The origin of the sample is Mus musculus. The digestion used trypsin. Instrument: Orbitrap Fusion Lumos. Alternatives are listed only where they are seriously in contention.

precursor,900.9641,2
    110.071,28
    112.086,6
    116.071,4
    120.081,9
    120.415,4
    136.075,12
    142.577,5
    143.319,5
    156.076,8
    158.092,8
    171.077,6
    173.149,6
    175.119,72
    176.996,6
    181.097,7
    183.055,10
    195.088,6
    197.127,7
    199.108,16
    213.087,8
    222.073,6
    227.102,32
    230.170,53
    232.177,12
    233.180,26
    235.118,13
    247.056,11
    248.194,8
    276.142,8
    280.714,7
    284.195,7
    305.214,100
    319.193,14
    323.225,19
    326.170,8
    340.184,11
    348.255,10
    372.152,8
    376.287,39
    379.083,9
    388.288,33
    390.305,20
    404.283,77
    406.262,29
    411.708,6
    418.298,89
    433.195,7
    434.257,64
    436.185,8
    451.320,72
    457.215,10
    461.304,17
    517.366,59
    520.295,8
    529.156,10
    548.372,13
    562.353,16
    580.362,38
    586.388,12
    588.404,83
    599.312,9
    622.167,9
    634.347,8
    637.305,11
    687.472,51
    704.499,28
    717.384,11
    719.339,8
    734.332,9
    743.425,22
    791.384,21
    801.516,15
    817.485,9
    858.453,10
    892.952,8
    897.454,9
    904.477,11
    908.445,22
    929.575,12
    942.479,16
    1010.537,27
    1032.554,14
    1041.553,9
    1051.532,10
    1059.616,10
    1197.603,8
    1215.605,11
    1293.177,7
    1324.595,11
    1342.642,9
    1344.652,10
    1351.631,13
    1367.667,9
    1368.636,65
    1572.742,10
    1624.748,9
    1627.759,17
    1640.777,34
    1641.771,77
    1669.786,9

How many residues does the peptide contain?
Number of residues: 13.

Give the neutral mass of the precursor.
1799.914 Da; that is (m/z − 1.00728) times 2.

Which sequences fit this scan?
(+304.21)-ENGADIFLYNANR (very high, 99%)

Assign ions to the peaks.
305.21: whole tag, 175.12: y1, 434.26: b1, 406.26: a1, 1010.54: y8, 791.38: b5, 136.08: immonium Y, 904.48: b6, 637.31: y5, 1051.53: b7, 457.22: y4-17, 120.08: immonium F, 1367.67: y12, 897.45: y7, 158.09: y1-17, 112.09: immonium R-17

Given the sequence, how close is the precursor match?
Calculation gives m/z 900.9636, hence an error of +0.5 ppm.

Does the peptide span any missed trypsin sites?
The peptide contains none.

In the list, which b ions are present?
b1, b5, b6 and b7.

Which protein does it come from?
Dual E2 ubiquitin-conjugating enzyme/E3 ubiquitin-protein ligase BIRC6 (Birc6, O88738), residues 2701 to 2713.